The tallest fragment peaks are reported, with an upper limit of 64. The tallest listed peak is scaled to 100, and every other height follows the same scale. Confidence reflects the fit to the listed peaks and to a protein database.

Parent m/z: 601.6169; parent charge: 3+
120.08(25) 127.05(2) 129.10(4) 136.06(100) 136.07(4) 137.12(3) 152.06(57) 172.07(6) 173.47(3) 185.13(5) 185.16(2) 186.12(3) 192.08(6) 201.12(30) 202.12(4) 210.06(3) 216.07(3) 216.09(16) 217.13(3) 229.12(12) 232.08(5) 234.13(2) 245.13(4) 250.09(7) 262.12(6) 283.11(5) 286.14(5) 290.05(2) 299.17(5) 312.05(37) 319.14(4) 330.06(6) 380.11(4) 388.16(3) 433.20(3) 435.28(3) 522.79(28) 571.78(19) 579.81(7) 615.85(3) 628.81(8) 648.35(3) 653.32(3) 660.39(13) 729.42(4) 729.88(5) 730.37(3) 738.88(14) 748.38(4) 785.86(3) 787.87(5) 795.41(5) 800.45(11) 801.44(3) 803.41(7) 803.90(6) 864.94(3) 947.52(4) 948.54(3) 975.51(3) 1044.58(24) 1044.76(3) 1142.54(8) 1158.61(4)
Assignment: VEGNFNPFAS(ph)PQK(+8)NR(+10)
Confidence: 99%
PTMs: phosphorylation on S10, a heavy SILAC label on K13 and a heavy SILAC label on R15
Chemical formula: C63[13C]12H114N17[15N]6O26P
Calculated mass: 1801.8268 Da
Intensity explained: 47%
Backbone bonds with an ion: 8 of 14
Source protein: Protein ILRUN (ILRUN, Q9H6K1)
Residues: 206-220
Organism: Homo sapiens
Observed mass: 1801.829 Da
Matched peaks:
mz,ion
120.08,imm(F)
172.07,internal GN
185.13,y1
201.12,a2
202.12,a2 iso1
217.13,internal PF-CO
229.12,b2
234.13,internal NF-CO
245.13,internal PF
262.12,internal NF
286.14,b3
299.17,y2
319.14,internal GNF
435.28,y3
522.79,y9-H3PO4++
571.78,y9++
579.81,y10-H3PO4++
628.81,y10++
660.39,y5
729.42,y6-H3PO4
738.88,y13-H3PO4++
787.87,y13++
800.45,y7-H3PO4
801.44,y7-H3PO4 iso1
803.41,y14-H3PO4++
803.90,y14-H3PO4++ iso1
947.52,y8-H3PO4
1044.58,y9-H3PO4
1142.54,y9
1158.61,y10-H3PO4

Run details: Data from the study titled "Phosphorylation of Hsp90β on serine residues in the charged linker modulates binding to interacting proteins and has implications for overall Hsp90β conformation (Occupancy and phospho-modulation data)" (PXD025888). The sample material stems from Homo sapiens. Instrument | Orbitrap Fusion.